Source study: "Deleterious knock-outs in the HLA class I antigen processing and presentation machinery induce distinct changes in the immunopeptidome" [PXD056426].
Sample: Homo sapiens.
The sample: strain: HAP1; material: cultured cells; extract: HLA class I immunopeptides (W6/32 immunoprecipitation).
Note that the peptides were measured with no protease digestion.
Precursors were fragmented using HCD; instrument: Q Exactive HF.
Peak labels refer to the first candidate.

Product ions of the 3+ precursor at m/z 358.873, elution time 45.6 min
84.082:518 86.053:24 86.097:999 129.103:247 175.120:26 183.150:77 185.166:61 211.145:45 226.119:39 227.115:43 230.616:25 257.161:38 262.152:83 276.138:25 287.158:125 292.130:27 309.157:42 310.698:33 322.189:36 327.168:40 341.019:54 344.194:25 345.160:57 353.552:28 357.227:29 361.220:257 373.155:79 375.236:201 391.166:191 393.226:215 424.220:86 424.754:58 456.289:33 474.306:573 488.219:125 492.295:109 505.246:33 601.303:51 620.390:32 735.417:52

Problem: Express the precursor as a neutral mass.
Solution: In daltons, 1073.597, from (m/z − 1.00728) × 3.

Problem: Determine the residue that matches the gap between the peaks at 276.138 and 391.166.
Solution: It works out to 115.028, which fits aspartate (D) (residue mass 115.027).

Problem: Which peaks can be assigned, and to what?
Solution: 84.082 is Imm-K-17 | 86.097 is Imm-L/I | 183.150 is int(PI-28) | 211.145 is int(PI) | 257.161 is y2-17 | 276.138 is b2 | 327.168 is b3-64 | 344.194 is y3-17 | 357.227 is int(ISR) | 361.220 is y3 | 373.155 is b3-18 | 391.166 is b3 | 424.220 is b4-64 | 456.289 is y4-18 | 474.306 is y4 | 488.219 is b4 | 601.303 is b5

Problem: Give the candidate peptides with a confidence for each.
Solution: KM[Oxidation]DPIISRV
P(correct): 99%
Other candidates: -
Apparently also in the isolation window: KVLDKVFRA (3+), giving 393.226 is y3 | 492.295 is y4 | 620.390 is y5 | 735.417 is y6